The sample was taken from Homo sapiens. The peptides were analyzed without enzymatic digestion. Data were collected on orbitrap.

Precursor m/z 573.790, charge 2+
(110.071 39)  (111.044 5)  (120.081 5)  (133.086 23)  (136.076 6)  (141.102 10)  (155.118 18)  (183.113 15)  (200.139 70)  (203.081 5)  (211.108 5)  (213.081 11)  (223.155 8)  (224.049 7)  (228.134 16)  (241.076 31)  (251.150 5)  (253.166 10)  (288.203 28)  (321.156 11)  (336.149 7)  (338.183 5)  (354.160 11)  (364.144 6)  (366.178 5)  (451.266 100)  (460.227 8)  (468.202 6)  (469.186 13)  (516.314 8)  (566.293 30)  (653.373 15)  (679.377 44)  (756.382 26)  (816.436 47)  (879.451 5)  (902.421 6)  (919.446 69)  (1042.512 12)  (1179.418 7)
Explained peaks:
m/z 110.071: immonium H
m/z 136.076: immonium Y
m/z 200.139: a2
m/z 211.108: b2-NH3
m/z 213.081: internal-CH-CO
m/z 223.155: internal-HI-CO
m/z 228.134: b2
m/z 241.076: internal-CH
m/z 251.150: internal-HI
m/z 321.156: y2-NH3
m/z 338.183: y2
m/z 354.160: internal-ICH
m/z 366.178: internal-HID
m/z 451.266: y3
m/z 460.227: y7^2
m/z 468.202: b4
m/z 469.186: internal-CHID
m/z 566.293: y4
m/z 679.377: y5
m/z 816.436: y6
m/z 902.421: y7-NH3
m/z 919.446: y7
Top hit: NICHIDLRY
Confidence: very strong, 99%
Alternatives: nothing close
Mods: none | Molecular formula: C50H79N15O14S | Source protein: Lysine-specific demethylase 2B (KDM2B, Q8NHM5) | Residues: 1294-1302 | Protein's organism: Homo sapiens | Neutral mass: 1145.565 Da